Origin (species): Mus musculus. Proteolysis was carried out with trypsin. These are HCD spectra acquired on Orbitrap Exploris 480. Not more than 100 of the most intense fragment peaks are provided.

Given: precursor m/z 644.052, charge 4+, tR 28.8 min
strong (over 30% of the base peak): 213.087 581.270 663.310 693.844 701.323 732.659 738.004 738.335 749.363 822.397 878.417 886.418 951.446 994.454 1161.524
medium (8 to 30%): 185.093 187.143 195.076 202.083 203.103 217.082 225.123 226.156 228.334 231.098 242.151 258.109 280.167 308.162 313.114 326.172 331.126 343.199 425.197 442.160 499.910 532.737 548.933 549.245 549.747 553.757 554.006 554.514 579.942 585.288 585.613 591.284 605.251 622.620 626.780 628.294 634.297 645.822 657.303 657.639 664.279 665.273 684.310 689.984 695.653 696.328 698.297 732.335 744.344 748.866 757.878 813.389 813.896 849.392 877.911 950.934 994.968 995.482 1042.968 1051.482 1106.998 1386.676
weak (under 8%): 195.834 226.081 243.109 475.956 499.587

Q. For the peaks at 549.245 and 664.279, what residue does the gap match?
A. Measured gap 115.034 versus residue mass 115.027: a match to aspartate (D).

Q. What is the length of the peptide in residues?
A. A total of 22 residues.

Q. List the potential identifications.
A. ETLQNSEQEQPKPNTGKDC[Carbamidomethyl]VDR (99%)

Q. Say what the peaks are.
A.
ion	m/z
int(NS)	202.083
a2	203.103
b2-H2O	213.087
int(SE)	217.082
int(PK)	226.156
b2	231.098
int(LQ)	242.151
int(QN)	243.109
int(EQ)	258.109
int(NSE-H2O)	313.114
b3-H2O	326.172
int(NSE)	331.126
int(TLQ)	343.199
y7++	425.197
y9++	532.737
y4	549.245
y10++	581.270
y15+++	591.284
y16+++	634.297
y17+++	663.310
y5	664.279
y12++	693.844
y18+++	701.323
y13-H2O++	748.866
y13-NH3++	749.363
y13++	757.878
y14-H2O++	813.389
y14-H2O++ iso1	813.896
y14++	822.397
y7	849.392
y15-NH3++	877.911
y15-NH3++ iso1	878.417
y15++	886.418
y16++	950.934
y17++	994.454
y18-NH3++	1042.968
y18++	1051.482
y19-NH3++	1106.998
y10	1161.524
y12	1386.676

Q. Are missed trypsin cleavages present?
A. Uncut after K17; total 1.

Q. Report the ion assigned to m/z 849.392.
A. m/z 849.392 corresponds to y7, i.e. the last 7 residues (GKDCVDR), charge 1+.

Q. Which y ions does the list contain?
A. y4, y5, y7, y9, y10, y12, y13, y14, y15, y16, y17 and y18.

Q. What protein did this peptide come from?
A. Leucine-rich repeat flightless-interacting protein 1 (Lrrfip1, Q3UZ39), residues 260 to 281.